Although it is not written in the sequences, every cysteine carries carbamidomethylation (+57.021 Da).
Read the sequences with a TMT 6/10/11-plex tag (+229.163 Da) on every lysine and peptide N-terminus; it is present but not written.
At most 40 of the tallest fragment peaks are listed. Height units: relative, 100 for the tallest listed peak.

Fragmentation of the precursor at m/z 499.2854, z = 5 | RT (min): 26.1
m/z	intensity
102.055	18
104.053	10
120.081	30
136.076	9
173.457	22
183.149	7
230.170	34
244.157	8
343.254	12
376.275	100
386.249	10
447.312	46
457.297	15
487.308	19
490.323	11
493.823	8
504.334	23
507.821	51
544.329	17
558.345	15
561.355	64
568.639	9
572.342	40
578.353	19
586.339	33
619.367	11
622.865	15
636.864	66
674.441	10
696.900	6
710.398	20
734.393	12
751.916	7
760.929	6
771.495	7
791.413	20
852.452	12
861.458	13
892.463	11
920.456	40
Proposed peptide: LNEAKEEFTSGGPLGQK (confident, 99%)
Modified residues: only the fixed ones; Chemical formula: C102[13C]12H185N24[15N]3O34; Calculated monoisotopic mass: 2491.3891 Da; Mass error: +0.6 ppm; Cleavages seen: 13 of 16; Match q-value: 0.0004; From protein: Platelet-activating factor acetylhydrolase IB subunit beta (PAFAH1B1, P43034); Taxon: Homo sapiens
Peak assignments:
- 376.275: y1
- 636.864: b7^2
- 561.355: y3
- 507.821: b5^2
- 572.342: b6^2
- 230.170: whole tag
- 586.339: b3
- 120.081: immonium F
- 504.334: y2
- 710.398: b8^2
- 487.308: y2-17
- 102.055: immonium E
- 544.329: y3-17
- 457.297: b2
- 558.345: a3
- 861.458: b12^2
- 852.452: b12-18^2
- 343.254: b1
- 386.249: y5^2
- 674.441: y4
- 244.157: y2-17^2
- 751.916: b9-18^2
- 771.495: y5
- 760.929: b9^2

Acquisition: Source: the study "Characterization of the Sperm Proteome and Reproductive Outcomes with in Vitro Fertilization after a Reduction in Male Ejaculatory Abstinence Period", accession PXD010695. The material is from Homo sapiens. Sample details: material: sperm from semen; clinical group: normal. Digest: trypsin. Spectra were recorded on Orbitrap Fusion using HCD fragmentation.